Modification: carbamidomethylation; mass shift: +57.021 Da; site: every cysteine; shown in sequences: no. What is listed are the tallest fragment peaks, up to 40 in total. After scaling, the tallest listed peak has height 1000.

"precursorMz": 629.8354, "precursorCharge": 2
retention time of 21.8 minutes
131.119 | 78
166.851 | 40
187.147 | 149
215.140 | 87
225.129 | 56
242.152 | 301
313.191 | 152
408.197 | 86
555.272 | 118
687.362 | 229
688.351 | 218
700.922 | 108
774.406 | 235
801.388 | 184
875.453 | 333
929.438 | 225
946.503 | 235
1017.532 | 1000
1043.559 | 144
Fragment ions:
y8: 774.406
y9 +T: 875.453
y11 +AA: 1017.532
b2 +LQ: 242.152
b3 +A: 313.191
Candidate sequences:
1) LQAATGAAGEEIK (prob. 90%)
Formula: C53H91N15O20 | Monoisotopic mass: 1257.6565 Da | Bonds covered: 4 of 12 | Neutral mass: 1257.656 Da

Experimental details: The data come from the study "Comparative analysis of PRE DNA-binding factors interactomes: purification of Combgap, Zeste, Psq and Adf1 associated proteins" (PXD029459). Organism: Drosophila melanogaster. Experimental condition: strain: S2 cells; material: nuclear extract; extract: immunoprecipitation eluate. Proteins were proteolysed with trypsin. What were the spectra measured on? Orbitrap Fusion Lumos.